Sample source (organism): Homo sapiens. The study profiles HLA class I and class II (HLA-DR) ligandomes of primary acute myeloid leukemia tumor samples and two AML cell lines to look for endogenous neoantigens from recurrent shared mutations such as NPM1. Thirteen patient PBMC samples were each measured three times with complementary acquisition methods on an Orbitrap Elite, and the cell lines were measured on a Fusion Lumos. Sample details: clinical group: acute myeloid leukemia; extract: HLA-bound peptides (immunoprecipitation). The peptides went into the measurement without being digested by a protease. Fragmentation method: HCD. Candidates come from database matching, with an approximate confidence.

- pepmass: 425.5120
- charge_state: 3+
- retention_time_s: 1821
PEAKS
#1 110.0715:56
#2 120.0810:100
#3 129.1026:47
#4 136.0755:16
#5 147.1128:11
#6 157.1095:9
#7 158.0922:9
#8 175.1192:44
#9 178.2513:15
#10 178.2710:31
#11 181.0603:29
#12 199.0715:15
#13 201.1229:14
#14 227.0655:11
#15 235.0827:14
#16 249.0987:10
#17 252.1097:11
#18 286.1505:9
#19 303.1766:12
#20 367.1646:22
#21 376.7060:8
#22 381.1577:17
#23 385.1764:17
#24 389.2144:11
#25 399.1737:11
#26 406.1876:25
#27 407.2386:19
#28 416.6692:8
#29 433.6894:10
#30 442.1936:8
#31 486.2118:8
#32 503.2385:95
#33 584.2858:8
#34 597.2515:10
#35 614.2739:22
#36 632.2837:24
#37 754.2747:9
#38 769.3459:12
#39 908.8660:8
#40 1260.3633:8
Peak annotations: 175.1192 is y1 +R; 303.1766 is y2 +Q; 406.1876 is y3 +C; 503.2385 is y4 +P; 632.2837 is y5 +E; 769.3459 is y6 +H; 385.1764 is y6^2; 442.1936 is y7^2 +N; 157.1095 is y1-H2O; 158.0922 is y1-NH3; 286.1505 is y2-NH3; 486.2118 is y4-NH3; 614.2739 is y5-H2O; 433.6894 is y7-NH3^2; 227.0655 is b2-H2O; 754.2747 is b6-H2O; 252.1097 is internal NH; 110.0715 is immonium H; 120.0810 is immonium F
Sequence: EDFNHEPCQR
Reliability: 99%
Mods: none
Elemental formula: C52H75N17O19S
Monoisotopic mass: 1273.5146 Da
Precursor mass error: -0.3 ppm
Bond coverage: 7 of 9
From protein: Actin maturation protease (ACTMAP, Q5BKX5)
Organism: Homo sapiens